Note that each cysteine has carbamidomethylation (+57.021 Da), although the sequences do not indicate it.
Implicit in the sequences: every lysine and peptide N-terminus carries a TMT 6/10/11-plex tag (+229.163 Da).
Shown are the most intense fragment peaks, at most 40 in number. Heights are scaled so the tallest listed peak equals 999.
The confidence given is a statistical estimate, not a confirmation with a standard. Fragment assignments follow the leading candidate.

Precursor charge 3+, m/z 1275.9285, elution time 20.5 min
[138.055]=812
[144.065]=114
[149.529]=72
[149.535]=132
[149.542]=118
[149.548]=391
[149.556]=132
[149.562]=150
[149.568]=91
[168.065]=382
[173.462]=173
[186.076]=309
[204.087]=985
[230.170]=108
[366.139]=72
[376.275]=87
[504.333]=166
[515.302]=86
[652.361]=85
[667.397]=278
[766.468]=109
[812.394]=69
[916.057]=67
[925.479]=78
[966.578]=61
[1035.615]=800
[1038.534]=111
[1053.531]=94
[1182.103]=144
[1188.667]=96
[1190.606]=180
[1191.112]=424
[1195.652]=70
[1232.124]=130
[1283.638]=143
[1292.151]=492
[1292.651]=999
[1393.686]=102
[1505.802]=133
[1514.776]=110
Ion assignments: {"y1": 376.275, "y3": 504.333, "y4": 667.397, "y5": 766.468, "y7": 966.578, "b3": 515.302, "b4": 652.361, "b5": 812.394, "b6": 925.479, "b7": 1053.531, "y8-H2O": 1035.615, "HexNAc fragment": 138.055, "HexNAc fragment": 144.065, "HexNAc-2H2O": 168.065, "HexNAc-H2O": 186.076, "HexNAc": 204.087, "HexHexNAc": 366.139, "Y0²⁺": 1190.606, "Y1²⁺": 1292.151, "Y2²⁺": 1393.686, "cleaved tag": 230.170, "Y0²⁺ isotope": 1191.112, "Y1²⁺ isotope": 1292.651}
Ranking:
* DGIHCLQCNSSLVYGAK plus an N-glycan near 1445 Da; its composition is open, taking the precursor as the M+1 isotope peak - 0.90

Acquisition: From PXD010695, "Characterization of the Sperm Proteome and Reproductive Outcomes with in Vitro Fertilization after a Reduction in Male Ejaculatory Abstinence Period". The origin of the sample is Homo sapiens. Sample details: material: sperm from semen; clinical group: normal. The protease used was trypsin. How were the spectra acquired? On Orbitrap Fusion, using HCD.